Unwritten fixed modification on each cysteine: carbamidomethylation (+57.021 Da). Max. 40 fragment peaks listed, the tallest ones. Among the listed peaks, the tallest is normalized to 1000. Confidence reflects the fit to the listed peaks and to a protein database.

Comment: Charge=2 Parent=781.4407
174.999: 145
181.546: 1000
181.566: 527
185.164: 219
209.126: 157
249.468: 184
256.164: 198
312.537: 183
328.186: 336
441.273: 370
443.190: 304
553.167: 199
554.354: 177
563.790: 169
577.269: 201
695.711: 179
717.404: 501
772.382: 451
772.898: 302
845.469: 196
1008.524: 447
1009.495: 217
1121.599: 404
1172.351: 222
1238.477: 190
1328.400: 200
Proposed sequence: IVDIIYQPQAVFR
Estimated confidence: 90%
Other contenders: none in contention
Error: +0.3 ppm
Share of listed intensity explained: 35%
Bonds covered: 5 of 12
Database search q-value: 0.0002
Measured neutral mass: 1560.867 Da
Identified fragments: {"y(8)": 1008.52, "y(9)": 1121.60, "b(3)": 328.19, "b(4)": 441.27, "b(5)": 554.35, "b(6)": 717.40, "b(7)": 845.47, "a(2)": 185.16}

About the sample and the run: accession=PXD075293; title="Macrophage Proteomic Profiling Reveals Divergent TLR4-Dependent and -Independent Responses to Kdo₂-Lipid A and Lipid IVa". The biological material was derived from Mus musculus. Conditions of this sample: strain: immortalized bone-marrow-derived macrophages (iBMDM); material: cells; genotype: AOAH knockout; treatment: Pam3CSK4 priming then transfected Kdo2-lipid A (double stimulation); time: 6 h priming then 24 h transfection. Cleaved with trypsin. MS2 spectra: HCD, acquired on LTQ Orbitrap Elite.